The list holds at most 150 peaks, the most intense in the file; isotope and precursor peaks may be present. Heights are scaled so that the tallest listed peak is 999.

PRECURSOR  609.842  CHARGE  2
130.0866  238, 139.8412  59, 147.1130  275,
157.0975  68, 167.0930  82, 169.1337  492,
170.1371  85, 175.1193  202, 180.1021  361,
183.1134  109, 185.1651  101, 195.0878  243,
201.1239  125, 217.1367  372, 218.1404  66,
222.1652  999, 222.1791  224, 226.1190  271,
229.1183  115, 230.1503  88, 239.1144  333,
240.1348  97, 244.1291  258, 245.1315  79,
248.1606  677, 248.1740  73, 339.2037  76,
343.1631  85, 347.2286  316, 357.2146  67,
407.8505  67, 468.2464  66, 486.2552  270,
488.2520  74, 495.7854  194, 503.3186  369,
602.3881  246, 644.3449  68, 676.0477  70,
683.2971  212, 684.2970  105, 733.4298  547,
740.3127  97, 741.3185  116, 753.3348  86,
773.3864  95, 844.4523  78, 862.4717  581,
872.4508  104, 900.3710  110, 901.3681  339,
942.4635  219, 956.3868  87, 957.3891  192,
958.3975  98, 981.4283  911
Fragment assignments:
- y1, 147.1130
- y2, 248.1606
- y3, 347.2286
- y5, 503.3186
- y6, 602.3881
- y7, 733.4298
- y8, 862.4717
- y9++, 495.7854
- b2, 229.1183
- b3, 357.2146
- b4, 486.2552
- b7, 773.3864
- b8, 872.4508
- y1-NH3, 130.0866
- y2-H2O, 230.1503
- y8-H2O, 844.4523
- b3-H2O, 339.2037
- b4-H2O, 468.2464
- a2, 201.1239
- int. KEMV, 488.2520
Assignment: LDKEMVGVVTK (almost certain, 99%)
Chemical formula: C53H95N13O17S
Calculated mass: 1217.6690 Da
From protein: Uridine 5'-monophosphate synthase (KK1_034380, A0A151RNP9)
Residues: 186-196
Measured neutral mass: 1217.669 Da

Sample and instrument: This one is from Cajanus cajan. The proteins were cleaved with trypsin. Acquired on Q Exactive HF.